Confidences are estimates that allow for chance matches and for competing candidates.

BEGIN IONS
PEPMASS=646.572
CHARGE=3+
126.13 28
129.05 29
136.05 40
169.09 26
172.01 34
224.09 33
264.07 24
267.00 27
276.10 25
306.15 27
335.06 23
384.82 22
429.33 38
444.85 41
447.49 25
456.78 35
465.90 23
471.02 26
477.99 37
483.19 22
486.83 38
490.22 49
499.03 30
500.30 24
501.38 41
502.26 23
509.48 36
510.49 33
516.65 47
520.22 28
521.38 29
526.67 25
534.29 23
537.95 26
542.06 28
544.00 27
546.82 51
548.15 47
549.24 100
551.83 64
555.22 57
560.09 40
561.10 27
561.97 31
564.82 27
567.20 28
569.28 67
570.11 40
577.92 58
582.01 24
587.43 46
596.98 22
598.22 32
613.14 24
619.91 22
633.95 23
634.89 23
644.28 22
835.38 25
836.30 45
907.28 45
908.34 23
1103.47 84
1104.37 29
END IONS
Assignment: GNS(ph)DDEHPVASDNDEEK (99%)
PTMs: phosphorylation on S3
Molecular formula: C72H109N22O39P
Bond coverage: 6 of 16
From protein: RNA polymerase-associated protein LEO1 (Leo1, Q5XJE5)
Position in protein: 211-227
Precursor neutral mass: 1936.694 Da
Residues the ladder does not order: G1-N2, S3-H7, P8-V9, S11-N13, D14-E15, E16-K17
Assignments: 276.10 y2, 520.22 y4, 836.30 y7, 907.28 y8, 1103.47 y10, 172.01 b2, 516.65 b9²⁺, 551.83 b10²⁺, 129.05 y1-H2O, 471.02 b5-H3PO4, 908.34 y8 M+1, 1104.37 y10 M+1

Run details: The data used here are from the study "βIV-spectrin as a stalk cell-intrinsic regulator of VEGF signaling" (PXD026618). The biological material was derived from Mus musculus. Sample details: material: endothelial cells; extract: phosphopeptide enrichment, TiO2. Which instrument? Orbitrap Fusion Lumos. Expect fragment mass errors of up to 0.5 m/z.